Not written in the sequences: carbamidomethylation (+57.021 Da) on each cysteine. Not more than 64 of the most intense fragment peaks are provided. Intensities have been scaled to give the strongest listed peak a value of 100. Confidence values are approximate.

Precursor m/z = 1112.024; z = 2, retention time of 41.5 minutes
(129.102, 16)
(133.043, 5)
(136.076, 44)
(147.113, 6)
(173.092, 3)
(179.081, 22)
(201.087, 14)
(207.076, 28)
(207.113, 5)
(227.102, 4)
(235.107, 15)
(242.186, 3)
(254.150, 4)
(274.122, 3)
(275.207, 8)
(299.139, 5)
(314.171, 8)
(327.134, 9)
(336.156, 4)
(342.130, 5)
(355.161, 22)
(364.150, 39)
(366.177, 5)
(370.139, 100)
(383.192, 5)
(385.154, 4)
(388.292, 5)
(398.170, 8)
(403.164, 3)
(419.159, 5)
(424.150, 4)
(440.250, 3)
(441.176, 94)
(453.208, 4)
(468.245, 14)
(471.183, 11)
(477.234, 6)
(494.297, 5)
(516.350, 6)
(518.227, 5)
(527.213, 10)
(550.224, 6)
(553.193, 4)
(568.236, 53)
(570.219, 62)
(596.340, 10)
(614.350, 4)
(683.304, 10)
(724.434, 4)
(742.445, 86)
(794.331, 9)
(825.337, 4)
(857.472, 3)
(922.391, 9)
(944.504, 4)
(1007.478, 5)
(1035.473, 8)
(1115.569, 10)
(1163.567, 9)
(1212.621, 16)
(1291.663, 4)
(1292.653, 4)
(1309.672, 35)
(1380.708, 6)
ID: (carb)-YYAELCAPPGNSDPEQLKK
Reliability: 99%
Molecular formula: C97H147N25O33S
Intensity explained: 86%
Cleavages seen: 16 of 18
Organism: Homo sapiens
Order not shown by the fragments: G10-N11, P14-E15
Peaks accounted for:
129.102 → y(1)-H2O
133.043 → Imm-C(cam)
136.076 → Imm-Y
147.113 → y(1)
173.092 → AE-CO internal
179.081 → a(1)
201.087 → AE internal
207.076 → b(1)
207.113 → YA-CO internal
227.102 → PE internal
235.107 → YA internal
242.186 → LK internal
274.122 → LC internal
275.207 → y(2)
314.171 → AEL internal
342.130 → DPE internal
355.161 → PEQ internal
364.150 → YAE internal
366.177 → PPGN internal
370.139 → b(2)
385.154 → ELC-H2O internal
388.292 → y(3)
403.164 → ELC internal
441.176 → b(3)
453.208 → PPGNS internal
468.245 → PEQL internal
471.183 → PGNSD internal
477.234 → YAEL internal
516.350 → y(4)
568.236 → PPGNSD internal
570.219 → b(4)
596.340 → PEQLK internal
683.304 → b(5)
724.434 → y(6)-H2O
742.445 → y(6)
857.472 → y(7)
944.504 → y(8)
1115.569 → y(10)
1212.621 → y(11)
1291.663 → y(12)-H2O
1292.653 → y(12)-NH3
1309.672 → y(12)
1380.708 → y(13)

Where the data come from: Material from Homo sapiens was analysed. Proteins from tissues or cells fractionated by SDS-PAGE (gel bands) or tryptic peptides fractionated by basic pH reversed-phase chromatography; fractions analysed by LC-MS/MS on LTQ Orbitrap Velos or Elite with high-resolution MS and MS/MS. Sample details: clinical group: histologically normal; time: adult; material: CD4+ T cells; extract: basic reversed-phase peptide fractionation; method: basic reversed-phase fractionation, LTQ Orbitrap Velos; fraction: 15. Protease used: trypsin. Fragmentation mode: HCD.